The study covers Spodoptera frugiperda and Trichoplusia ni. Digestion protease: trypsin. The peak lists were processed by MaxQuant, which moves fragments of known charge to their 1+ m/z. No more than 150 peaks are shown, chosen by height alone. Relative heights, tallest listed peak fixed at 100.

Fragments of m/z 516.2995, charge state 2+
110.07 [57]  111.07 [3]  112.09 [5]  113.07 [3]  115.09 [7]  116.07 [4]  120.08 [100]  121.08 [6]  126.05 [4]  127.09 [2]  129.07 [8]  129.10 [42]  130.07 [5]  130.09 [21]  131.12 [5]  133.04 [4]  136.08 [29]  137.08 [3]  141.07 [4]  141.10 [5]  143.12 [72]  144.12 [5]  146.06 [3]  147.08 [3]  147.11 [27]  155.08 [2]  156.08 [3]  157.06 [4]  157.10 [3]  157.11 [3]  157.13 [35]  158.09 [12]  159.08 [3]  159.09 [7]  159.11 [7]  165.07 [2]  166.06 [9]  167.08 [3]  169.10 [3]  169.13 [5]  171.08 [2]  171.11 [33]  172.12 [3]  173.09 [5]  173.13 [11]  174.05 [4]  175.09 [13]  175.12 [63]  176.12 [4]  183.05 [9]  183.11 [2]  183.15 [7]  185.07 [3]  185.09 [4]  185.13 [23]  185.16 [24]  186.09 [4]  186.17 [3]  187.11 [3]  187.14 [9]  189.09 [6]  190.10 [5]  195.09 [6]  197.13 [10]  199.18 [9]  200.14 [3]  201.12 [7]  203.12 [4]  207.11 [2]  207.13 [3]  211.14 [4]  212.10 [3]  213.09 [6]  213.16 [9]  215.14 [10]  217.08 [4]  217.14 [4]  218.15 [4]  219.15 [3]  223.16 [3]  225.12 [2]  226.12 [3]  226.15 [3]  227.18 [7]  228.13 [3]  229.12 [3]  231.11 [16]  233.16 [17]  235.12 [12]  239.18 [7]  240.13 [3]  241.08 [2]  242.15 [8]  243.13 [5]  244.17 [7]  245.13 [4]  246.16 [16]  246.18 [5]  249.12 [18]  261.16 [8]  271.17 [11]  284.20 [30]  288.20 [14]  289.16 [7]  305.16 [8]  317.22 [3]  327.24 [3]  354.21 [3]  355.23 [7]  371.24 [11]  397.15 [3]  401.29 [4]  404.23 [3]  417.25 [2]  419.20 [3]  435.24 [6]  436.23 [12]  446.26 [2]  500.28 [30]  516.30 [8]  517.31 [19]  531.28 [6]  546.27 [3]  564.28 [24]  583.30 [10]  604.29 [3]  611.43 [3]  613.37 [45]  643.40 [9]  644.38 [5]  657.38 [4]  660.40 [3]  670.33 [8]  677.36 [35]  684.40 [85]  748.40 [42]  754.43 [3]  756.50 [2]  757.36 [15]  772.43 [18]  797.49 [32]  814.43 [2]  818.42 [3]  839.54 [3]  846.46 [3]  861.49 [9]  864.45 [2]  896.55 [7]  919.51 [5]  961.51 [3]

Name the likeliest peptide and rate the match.
#1 GIIAIEM[+15.9949]LR (prob. 99%)

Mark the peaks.
y1 = 175.12, y2 = 288.20, y3 = 435.24, y4 = 564.28, y5 = 677.36, y6 = 748.40, y7 = 861.49, b2 = 171.11, b3 = 284.20, b4 = 355.23, y1-H2O = 157.11, y1-NH3 = 158.09, y2-NH3 = 271.17, y3-CH4SO = 371.24, y4-CH4SO = 500.28, y4-H2O = 546.27, y5-CH4SO = 613.37, y6-CH4SO = 684.40, y7-CH4SO = 797.49, a2 = 143.12, a4 = 327.24, p++ = 516.30, imm R-NH3 = 112.09, a2 13C = 144.12, b2 13C = 172.12, y1 13C = 176.12

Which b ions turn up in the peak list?
b2, b3 and b4.